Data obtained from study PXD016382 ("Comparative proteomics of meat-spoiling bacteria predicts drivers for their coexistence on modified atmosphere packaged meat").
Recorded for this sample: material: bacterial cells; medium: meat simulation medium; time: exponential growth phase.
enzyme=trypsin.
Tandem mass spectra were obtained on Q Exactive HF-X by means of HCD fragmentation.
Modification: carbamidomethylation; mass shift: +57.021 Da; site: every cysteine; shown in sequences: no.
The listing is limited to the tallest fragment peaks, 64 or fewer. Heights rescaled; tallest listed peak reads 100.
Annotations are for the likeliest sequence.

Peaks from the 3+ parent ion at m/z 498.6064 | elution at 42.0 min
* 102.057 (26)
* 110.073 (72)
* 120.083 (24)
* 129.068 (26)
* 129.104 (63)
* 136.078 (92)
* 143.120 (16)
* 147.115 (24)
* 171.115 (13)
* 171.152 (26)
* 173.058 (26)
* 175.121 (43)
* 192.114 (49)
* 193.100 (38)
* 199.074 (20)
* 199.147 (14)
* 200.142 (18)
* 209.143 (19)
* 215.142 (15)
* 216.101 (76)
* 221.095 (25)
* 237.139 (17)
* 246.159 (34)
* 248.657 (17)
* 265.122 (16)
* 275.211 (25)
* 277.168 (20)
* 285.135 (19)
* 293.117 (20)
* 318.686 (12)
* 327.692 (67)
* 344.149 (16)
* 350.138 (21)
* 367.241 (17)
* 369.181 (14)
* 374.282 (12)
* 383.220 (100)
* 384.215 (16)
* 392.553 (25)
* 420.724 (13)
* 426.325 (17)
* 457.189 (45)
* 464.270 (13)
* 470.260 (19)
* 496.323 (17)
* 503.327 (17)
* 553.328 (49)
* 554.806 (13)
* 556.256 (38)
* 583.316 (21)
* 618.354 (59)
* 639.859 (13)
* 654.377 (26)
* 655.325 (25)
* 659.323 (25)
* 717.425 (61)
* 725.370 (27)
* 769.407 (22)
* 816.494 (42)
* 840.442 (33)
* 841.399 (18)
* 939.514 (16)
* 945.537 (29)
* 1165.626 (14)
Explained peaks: 102.057 [imm(E)] | 129.104 [y1-H2O] | 136.078 [imm(Y)] | 147.115 [y1] | 199.074 [b2-NH3] | 216.101 [b2] | 275.211 [y2] | 344.149 [int(VDE)] | 350.138 [int(GYE)] | 369.181 [b4-NH3] | 374.282 [y3] | 464.270 [y8-H2O²⁺] | 503.327 [y4] | 554.806 [y9²⁺] | 583.316 [y10²⁺] | 618.354 [y5] | 639.859 [y11²⁺] | 717.425 [y6] | 816.494 [y7] | 945.537 [y8] | 1165.626 [y10]
Match: TNLGYEVVDEVKK (99%)
Elemental formula: C66H108N16O23
Monoisotopic mass: 1492.7773 Da
Precursor mass error: +13.4 ppm
Share of listed intensity explained: 36%
Backbone bonds with an ion: 11 of 12
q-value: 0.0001
Neutral mass: 1492.797 Da